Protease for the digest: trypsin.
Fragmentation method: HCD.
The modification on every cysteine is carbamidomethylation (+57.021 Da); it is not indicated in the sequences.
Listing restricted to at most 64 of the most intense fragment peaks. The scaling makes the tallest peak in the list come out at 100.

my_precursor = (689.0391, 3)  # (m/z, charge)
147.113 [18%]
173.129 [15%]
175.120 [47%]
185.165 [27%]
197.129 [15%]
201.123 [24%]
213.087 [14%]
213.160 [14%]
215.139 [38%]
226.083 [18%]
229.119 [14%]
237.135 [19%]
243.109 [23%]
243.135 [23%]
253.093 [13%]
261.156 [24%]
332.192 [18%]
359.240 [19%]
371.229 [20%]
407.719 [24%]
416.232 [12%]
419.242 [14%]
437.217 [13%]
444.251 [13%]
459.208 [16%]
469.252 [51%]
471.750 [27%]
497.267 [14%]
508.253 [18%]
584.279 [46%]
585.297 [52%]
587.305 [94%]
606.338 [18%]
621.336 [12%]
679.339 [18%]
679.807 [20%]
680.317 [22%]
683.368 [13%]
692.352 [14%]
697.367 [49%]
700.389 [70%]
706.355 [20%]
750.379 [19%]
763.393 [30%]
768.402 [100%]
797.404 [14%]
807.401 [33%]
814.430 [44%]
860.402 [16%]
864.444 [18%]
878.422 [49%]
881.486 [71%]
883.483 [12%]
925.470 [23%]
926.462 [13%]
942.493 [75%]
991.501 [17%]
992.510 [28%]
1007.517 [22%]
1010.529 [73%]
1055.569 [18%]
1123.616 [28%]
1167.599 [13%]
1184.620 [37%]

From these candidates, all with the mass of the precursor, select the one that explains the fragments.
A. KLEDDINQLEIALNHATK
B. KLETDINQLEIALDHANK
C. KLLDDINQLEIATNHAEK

Candidate B, KLETDINQLEIALDHANK. Count of matched b and y ions: 2 for A, 20 for B and 1 for C.

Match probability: 99%
Labelled peaks: 147.113: y1; 261.156: y2; 332.192: y3; 469.252: y4; 584.279: y5; 697.367: y6; 768.402: y7; 881.486: y8; 1010.529: y9; 1123.616: y10; 683.368: y12²⁺; 371.229: b3; 587.305: b5; 700.389: b6; 814.430: b7; 407.719: b7²⁺; 942.493: b8; 471.750: b8²⁺; 1055.569: b9; 1184.620: b10; 992.510: y9-H2O; 925.470: b8-NH3; 1167.599: b10-NH3; 201.123: int(DI-CO); 215.139: int(LE-CO); 229.119: int(DI); 243.109: int(NQ); 243.135: int(LE); 253.093: int(DH); 437.217: int(ALDH); 459.208: int(LETD)